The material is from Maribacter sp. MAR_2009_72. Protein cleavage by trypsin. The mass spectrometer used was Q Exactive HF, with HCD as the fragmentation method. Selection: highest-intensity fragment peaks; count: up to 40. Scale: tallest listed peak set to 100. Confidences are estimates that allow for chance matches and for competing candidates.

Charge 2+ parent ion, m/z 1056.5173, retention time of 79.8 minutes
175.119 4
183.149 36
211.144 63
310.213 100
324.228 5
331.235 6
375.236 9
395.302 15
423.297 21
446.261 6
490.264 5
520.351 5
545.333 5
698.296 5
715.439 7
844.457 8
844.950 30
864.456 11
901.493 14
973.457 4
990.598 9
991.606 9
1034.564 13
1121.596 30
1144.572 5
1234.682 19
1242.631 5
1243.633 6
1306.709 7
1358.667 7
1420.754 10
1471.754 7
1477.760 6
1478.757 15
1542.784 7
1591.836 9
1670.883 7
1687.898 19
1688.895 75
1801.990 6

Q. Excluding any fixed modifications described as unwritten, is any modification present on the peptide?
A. No.

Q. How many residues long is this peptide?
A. Length: 18 residues.

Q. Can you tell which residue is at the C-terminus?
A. Residue: arginine (R).

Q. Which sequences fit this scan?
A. YNENGNWLSGINFIDSLR
Probability: 90%

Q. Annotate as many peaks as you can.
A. 1121.596 y10, 1234.682 y11, 1034.564 y9, 864.456 y7, 1420.754 y12, 375.236 y3, 1591.836 y14, 490.264 y4, 175.119 y1

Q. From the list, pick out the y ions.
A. y1, y3, y4, y7, y9, y10, y11, y12 and y14.

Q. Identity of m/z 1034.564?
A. The m/z 1034.564 peak is y9, meaning the last 9 residues (GINFIDSLR), charge 1+.